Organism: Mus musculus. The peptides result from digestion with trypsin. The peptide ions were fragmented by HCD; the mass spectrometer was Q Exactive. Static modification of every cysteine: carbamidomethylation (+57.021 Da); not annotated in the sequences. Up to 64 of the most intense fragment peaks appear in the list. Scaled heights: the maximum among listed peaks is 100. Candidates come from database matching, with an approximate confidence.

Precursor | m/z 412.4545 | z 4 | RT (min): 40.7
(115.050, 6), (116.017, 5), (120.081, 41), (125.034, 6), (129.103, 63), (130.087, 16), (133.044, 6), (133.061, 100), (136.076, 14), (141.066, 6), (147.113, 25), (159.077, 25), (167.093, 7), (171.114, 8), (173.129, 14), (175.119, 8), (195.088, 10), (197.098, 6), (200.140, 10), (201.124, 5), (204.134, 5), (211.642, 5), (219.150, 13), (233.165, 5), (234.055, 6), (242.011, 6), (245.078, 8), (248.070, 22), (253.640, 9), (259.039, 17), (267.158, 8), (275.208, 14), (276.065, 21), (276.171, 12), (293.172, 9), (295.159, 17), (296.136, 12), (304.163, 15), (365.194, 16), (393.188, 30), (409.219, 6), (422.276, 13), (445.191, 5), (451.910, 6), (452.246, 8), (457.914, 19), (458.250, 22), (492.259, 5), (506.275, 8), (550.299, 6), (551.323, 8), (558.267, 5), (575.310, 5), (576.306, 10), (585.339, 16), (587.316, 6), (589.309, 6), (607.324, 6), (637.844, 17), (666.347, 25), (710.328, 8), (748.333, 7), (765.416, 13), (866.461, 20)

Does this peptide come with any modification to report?
No reportable modification.

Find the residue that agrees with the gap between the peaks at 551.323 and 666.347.
A gap of 115.024 fits aspartate (D), residue mass 115.027.

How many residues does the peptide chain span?
Length: 14 residues.

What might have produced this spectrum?
#1 DCPTGHLTVDEFKK (high, 99%)

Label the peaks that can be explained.
m/z 129.103: y1-H2O
m/z 120.081: F immonium
m/z 393.188: internal-PTGH
m/z 147.113: y1
m/z 666.347: y5
m/z 458.250: y12 3+ isotope
m/z 248.070: a2
m/z 276.065: b2
m/z 866.461: y7
m/z 457.914: y12 3+
m/z 637.844: y11 2+
m/z 130.087: y1-NH3
m/z 275.208: y2
m/z 422.276: y3
m/z 765.416: y6
m/z 296.136: internal-TGH
m/z 551.323: y4
m/z 506.275: internal-PTGHL
m/z 267.158: y4-H2O 2+
m/z 409.219: internal-TGHL
m/z 550.299: y9-NH3 2+
m/z 587.316: y10 2+
m/z 607.324: internal-PTGHLT
m/z 133.044: C(cam) immonium
m/z 211.642: y3 2+
m/z 445.191: internal-TVDE

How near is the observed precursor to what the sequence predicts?
That is an error of +7.2 ppm, since the calculated m/z is 412.4515.

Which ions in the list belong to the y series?
y1, y2, y3, y4, y5, y6, y7, y10, y11 and y12.

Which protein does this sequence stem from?
Hippocalcin-like protein 1 (Hpcal1, P62748), residues 37 to 50.

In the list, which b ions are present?
b2.